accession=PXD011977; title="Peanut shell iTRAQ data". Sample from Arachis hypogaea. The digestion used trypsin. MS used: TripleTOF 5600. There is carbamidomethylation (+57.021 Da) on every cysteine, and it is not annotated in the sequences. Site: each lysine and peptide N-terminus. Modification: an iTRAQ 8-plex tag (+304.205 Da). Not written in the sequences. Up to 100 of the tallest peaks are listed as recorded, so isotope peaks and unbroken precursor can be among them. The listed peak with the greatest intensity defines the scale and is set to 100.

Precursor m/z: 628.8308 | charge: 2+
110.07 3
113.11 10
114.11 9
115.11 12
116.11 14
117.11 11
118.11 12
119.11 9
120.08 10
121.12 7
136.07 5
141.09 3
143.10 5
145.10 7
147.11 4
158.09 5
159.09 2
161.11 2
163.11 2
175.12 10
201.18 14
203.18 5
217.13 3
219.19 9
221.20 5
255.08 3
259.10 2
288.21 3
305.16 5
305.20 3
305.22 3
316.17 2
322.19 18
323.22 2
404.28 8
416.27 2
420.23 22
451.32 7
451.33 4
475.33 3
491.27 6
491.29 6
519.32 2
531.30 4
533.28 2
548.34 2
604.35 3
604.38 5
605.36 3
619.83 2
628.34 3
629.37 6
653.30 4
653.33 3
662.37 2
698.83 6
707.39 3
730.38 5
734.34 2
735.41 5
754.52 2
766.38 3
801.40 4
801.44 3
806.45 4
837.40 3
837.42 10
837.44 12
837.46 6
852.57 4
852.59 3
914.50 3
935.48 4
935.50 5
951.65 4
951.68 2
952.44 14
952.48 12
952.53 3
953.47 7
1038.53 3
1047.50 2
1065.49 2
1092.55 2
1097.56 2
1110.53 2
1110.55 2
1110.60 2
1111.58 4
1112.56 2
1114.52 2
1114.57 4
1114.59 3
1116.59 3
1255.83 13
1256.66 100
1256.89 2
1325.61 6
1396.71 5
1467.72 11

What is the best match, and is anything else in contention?
  DAIMAEFR (0.99)

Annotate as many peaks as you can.
420.23 is b1 | 322.19 is y2 | 116.11 is reporter | 115.11 is reporter | 118.11 is reporter | 117.11 is reporter | 837.42 is y7 | 113.11 is reporter | 175.12 is y1 | 114.11 is reporter | 119.11 is reporter | 121.12 is reporter | 491.27 is b2 | 305.16 is y2-NH3 | 158.09 is y1-NH3 | 935.48 is b6 | 806.45 is b5 | 653.30 is y5 | 766.38 is y6 | 604.35 is b3 | 619.83 is parent-H2O++

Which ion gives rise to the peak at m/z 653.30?
m/z 653.30: y5, the last 5 residues (MAEFR), charge 1+.

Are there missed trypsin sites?
Count: 0.

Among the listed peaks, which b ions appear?
b1, b2, b3, b5 and b6.